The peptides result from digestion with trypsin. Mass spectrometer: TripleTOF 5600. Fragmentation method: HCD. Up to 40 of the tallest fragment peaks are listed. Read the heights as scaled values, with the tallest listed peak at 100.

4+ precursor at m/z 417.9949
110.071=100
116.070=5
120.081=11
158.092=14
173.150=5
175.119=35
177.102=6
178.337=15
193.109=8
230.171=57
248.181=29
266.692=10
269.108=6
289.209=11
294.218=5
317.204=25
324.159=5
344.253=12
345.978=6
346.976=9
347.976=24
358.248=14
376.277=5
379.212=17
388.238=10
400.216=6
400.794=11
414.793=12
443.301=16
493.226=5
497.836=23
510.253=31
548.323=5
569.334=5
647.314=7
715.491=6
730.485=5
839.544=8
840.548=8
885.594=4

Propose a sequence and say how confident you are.
- [TMT6plex]-K[TMT6plex]QLGHHMGFR (prob. 99%)

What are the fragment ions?
  110.071 immonium H
  120.081 immonium F
  158.092 y1-NH3
  175.119 y1
  230.171 intact tag
  269.108 int HM
  294.218 b1(2+)
  324.159 y5(2+)
  358.248 b2(2+)
  379.212 y3
  414.793 b3(2+)
  443.301 b4(2+)
  493.226 y4-NH3
  510.253 y4
  647.314 y5
  715.491 b2
  885.594 b4

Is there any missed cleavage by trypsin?
Yes: after K1 (1 in all).

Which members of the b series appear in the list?
b1, b2, b3 and b4.